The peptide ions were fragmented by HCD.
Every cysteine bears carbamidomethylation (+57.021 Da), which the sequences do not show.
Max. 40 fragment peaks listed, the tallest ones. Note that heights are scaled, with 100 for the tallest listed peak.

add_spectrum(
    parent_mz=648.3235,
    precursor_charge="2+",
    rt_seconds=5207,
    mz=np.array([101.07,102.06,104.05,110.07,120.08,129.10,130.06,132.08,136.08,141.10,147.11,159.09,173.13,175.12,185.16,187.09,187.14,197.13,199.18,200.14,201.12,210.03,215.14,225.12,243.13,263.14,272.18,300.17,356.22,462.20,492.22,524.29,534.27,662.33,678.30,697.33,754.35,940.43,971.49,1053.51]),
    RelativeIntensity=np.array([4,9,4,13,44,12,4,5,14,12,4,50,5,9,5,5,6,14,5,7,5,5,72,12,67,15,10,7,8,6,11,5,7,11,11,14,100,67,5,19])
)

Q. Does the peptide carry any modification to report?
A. No reportable modification.

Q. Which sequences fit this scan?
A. {"ELLWGYRDPF": 0.99}

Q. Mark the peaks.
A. {"263.14": "y2", "534.27": "y4", "697.33": "y5", "754.35": "y6", "940.43": "y7", "1053.51": "y8", "243.13": "b2", "356.22": "b3", "462.20": "y7-NH3 2+", "225.12": "b2-H2O", "524.29": "b4-H2O", "102.06": "a1", "215.14": "a2", "272.18": "int. LW-CO", "300.17": "int. LW", "492.22": "int. GYRD", "120.08": "F immonium", "136.08": "Y immonium", "159.09": "W immonium"}